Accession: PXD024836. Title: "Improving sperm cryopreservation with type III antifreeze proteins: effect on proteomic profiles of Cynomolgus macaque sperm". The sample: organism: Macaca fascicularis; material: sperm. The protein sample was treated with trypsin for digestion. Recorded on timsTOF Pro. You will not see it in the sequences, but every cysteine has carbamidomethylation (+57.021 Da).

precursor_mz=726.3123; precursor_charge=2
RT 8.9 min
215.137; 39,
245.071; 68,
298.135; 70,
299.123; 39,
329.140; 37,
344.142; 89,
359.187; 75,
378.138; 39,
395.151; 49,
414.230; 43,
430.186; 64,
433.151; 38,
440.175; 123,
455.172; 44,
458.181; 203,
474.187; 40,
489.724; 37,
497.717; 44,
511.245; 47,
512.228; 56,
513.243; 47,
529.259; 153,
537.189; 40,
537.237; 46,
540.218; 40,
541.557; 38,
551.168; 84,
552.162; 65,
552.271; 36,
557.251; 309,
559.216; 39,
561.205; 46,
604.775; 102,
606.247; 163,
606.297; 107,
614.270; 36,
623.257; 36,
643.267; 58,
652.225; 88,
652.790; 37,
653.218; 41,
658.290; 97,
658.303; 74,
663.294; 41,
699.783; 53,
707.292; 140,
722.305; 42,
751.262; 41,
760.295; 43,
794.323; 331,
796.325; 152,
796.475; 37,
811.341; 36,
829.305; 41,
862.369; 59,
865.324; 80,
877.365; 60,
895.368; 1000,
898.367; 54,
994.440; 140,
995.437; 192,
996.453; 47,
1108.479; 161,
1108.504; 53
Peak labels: 245.071 b2, 329.140 internal-DVN, 344.142 b3, 359.187 y3, 414.230 internal-VNVT, 430.186 a4, 440.175 b4-H2O, 458.181 b4, 497.717 y9++, 540.218 b5-NH3, 557.251 b5, 606.247 y5, 652.790 y12-H2O++, 658.303 b6, 707.292 y6, 794.323 y7, 877.365 y8-H2O, 895.368 y8, 994.440 y9, 1108.479 y10
What it could be:
1) EDVNVTSTSCDPK, probability 0.99
PTMs: only the fixed ones
Elemental formula: C57H94N16O26S
Theoretical neutral mass: 1450.6246 Da
Matched intensity: 55%
Bond coverage: 8 of 12
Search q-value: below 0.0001